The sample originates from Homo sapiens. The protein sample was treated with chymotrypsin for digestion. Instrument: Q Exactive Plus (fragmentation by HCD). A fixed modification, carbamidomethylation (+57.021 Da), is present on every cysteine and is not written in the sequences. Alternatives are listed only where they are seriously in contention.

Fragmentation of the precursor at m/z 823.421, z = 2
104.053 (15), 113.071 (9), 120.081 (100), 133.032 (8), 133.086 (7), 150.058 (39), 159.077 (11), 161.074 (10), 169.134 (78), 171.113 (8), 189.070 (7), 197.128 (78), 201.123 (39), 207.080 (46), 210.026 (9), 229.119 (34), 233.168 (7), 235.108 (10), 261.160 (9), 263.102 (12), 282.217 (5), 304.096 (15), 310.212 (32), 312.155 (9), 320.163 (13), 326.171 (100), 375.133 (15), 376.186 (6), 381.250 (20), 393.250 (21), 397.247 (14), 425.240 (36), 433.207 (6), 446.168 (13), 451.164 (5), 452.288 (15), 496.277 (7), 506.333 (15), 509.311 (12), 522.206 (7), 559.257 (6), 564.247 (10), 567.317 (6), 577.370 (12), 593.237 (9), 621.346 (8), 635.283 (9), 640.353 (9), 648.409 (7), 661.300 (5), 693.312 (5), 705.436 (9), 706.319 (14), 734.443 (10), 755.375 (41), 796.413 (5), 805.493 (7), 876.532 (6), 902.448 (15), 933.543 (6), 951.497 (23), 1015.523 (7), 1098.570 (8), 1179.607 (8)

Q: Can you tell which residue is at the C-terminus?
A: It is methionine (M).

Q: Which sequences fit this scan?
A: DLPVPVIAAGMDFLGM
Confidence: almost certain, 99%

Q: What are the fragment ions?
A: 104.053 (immonium M) | 120.081 (immonium F) | 150.058 (y1) | 169.134 (int(PV-CO)) | 171.113 (int(LG)) | 189.070 (y2-H2O) | 197.128 (int(PV)) | 201.123 (a2) | 207.080 (y2) | 229.119 (b2) | 235.108 (int(DF-CO)) | 261.160 (int(FL)) | 263.102 (int(DF)) | 304.096 (int(GMD)) | 310.212 (int(LPV)) | 320.163 (y3) | 326.171 (b3) | 375.133 (int(AGMD)) | 376.186 (int(DFL)) | 381.250 (int(PVIA)) | 393.250 (int(PVPV)) | 397.247 (a4) | 425.240 (b4) | 433.207 (int(DFLG)) | 451.164 (int(GMDF)) | 452.288 (int(PVIAA)) | 506.333 (int(PVPVI)) | 509.311 (int(PVIAAG)) | 564.247 (y5-H2O) | 577.370 (int(PVPVIA)) | 734.443 (b7) | 933.543 (b10) | 1179.607 (b12)

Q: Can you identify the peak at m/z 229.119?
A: m/z 229.119 is due to b2, that is, the first 2 residues (DL), charge 1+.

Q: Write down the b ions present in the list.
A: b2, b3, b4, b7, b10 and b12.

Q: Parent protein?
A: Dihydroxyacetone phosphate acyltransferase (GNPAT, O15228), residues 179 to 194.